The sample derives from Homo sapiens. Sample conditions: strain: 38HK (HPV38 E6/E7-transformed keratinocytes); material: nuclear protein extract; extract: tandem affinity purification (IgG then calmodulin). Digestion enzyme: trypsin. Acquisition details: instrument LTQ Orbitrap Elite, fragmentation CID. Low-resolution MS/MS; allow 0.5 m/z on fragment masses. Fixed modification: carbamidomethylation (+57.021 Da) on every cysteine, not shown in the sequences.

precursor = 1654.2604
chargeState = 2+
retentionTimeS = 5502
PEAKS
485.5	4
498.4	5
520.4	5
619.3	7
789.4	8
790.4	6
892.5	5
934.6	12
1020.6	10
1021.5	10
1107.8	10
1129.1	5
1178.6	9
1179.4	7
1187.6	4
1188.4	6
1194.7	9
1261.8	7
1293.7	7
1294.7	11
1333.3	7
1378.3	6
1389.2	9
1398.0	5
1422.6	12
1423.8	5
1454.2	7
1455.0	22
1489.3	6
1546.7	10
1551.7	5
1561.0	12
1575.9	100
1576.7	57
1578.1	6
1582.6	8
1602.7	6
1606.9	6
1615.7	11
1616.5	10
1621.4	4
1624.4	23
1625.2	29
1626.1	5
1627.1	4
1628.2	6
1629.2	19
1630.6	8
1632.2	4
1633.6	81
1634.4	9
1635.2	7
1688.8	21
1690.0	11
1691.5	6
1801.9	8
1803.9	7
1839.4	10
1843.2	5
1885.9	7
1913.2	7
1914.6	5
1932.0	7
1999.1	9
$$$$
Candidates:
#1 [+43.0058]-DIENQYETQITQIEHEVSSSGQEVQSSAK, probability 0.30
#2 none of these, probability 0.70
Fragment annotation: 498.4 is b4-NH3, 520.4 is y5, 619.3 is y6, 789.4 is b6-NH3, 892.5 is y17-H2O++, 934.6 is b15-H2O++, 1020.6 is y10, 1107.8 is y11, 1194.7 is y12, 1293.7 is y13, 1333.3 is y24++, 1422.6 is y14, 1423.8 is y14 M+1, 1454.2 is y26++, 1602.7 is b13-NH3, 1688.8 is y16, 1690.0 is y16 M+1, 1801.9 is y17, 1885.9 is b15